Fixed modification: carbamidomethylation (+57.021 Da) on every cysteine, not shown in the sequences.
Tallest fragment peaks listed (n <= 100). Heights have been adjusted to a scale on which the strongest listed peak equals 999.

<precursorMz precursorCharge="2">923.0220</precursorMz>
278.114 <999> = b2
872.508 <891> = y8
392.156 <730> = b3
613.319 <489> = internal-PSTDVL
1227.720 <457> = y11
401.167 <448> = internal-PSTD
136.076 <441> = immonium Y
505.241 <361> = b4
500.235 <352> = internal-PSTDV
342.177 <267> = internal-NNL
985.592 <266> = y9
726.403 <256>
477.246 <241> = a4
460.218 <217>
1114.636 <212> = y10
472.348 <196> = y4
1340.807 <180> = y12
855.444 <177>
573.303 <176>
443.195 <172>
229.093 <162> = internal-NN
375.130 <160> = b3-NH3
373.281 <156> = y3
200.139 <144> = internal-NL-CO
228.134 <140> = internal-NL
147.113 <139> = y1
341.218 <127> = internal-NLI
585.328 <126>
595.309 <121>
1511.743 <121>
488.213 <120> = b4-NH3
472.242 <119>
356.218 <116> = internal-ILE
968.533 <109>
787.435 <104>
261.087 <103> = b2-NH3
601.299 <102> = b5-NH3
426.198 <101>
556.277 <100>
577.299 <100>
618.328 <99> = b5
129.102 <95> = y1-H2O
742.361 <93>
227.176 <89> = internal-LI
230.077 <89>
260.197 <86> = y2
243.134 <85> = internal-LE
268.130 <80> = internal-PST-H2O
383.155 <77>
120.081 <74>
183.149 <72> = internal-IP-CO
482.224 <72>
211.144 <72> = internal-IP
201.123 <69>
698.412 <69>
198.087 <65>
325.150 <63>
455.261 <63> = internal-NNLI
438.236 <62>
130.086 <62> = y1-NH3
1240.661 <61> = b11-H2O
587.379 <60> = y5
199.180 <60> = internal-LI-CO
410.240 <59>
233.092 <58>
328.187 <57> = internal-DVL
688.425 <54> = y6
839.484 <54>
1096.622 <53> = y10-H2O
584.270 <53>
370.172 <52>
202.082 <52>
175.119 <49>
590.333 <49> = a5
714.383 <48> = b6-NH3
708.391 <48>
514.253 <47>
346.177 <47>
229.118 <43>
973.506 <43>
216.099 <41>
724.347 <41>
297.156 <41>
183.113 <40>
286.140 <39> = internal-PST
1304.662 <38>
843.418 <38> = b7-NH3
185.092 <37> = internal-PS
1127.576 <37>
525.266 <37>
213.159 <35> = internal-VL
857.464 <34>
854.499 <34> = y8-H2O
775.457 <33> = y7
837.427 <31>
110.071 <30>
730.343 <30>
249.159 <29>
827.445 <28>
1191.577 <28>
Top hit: YNNLILEIPSTDVLIK
Probability: 99%
Mods: none
Molecular formula: C85H141N19O26
Backbone bonds with an ion: 14 of 15
Observed mass: 1844.029 Da

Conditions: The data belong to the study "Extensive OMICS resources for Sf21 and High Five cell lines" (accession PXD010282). The study's record names Spodoptera frugiperda and Trichoplusia ni. Sample details: strain: Sf21; material: cells; extract: tryptic peptides, high pH reversed-phase prefractionated; method: MaxQuant Andromeda peak list, HCD FTMS. Enzymatic digestion was performed using trypsin. Peaks come from MaxQuant's processed lists, in which most multiply charged fragments are given as 1+.